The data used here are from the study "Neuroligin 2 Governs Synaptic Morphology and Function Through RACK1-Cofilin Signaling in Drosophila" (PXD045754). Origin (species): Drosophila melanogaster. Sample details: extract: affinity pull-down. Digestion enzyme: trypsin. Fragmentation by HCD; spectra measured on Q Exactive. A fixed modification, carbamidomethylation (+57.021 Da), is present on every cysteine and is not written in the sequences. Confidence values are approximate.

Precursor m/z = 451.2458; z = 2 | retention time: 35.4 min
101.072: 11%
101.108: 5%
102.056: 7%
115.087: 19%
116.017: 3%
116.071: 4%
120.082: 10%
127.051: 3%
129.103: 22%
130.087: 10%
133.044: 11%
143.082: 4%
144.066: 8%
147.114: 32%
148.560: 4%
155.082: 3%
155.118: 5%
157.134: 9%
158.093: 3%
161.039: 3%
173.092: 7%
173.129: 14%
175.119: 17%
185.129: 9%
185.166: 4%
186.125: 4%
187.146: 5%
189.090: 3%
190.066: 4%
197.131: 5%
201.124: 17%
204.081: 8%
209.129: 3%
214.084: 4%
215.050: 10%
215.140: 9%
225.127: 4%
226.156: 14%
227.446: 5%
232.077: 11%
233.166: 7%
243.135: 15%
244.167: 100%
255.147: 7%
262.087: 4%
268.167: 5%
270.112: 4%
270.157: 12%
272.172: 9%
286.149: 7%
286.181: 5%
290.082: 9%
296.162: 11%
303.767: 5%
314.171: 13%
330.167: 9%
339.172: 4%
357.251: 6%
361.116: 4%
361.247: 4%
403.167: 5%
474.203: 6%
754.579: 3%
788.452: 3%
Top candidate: ACEIAIPK
Reliability: 99%
Mods: only the fixed ones | Calculated monoisotopic mass: 900.4739 Da | Mass error: +3.5 ppm | Cleavages seen: 6 of 7 | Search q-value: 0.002 | Measured neutral mass: 900.477 Da
Annotated peaks:
147.11 → y1
244.17 → y2
357.25 → y3
232.08 → b2
361.12 → b3
474.20 → b4
129.10 → y1-H2O
130.09 → y1-NH3
226.16 → y2-H2O
204.08 → a2
296.16 → EIA-H2O internal
314.17 → EIA internal
403.17 → CEI internal
101.11 → immonium K
102.06 → immonium E
133.04 → immonium C(cam)